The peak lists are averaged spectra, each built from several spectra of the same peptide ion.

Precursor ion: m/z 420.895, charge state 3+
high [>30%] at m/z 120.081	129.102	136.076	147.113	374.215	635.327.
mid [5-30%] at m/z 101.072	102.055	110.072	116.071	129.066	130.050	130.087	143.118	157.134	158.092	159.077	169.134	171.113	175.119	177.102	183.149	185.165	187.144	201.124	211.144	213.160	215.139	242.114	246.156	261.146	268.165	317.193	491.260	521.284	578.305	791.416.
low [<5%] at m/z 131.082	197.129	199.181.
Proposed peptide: ASTPLGVGGFGAAR
Reliability: very strong, 99%
Molecular formula: C55H89N17O17
Calculated monoisotopic mass: 1259.6622 Da
Backbone bonds with an ion: 9 of 13
Stretches of unproven order: A1-S2, T3-L5, G6-V7
Peak assignments: 175.12 -> y1 +R, 246.16 -> y2 +A, 317.19 -> y3 +A, 374.22 -> y4 +G, 521.28 -> y5 +F, 261.15 -> y5(2+), 578.31 -> y6 +G, 635.33 -> y7 +G, 791.42 -> y9 +GV, 159.08 -> b2 +AS, 158.09 -> y1-NH3, 242.11 -> b3-H2O, 131.08 -> a2, 101.07 -> internal GA-CO, 129.07 -> internal GA, 143.12 -> internal LG-CO, 171.11 -> internal LG, 183.15 -> internal PL-CO, 211.14 -> internal PL, 268.17 -> internal PLG, 120.08 -> immonium F

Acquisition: The sample material stems from Escherichia coli. Fragmented using HCD.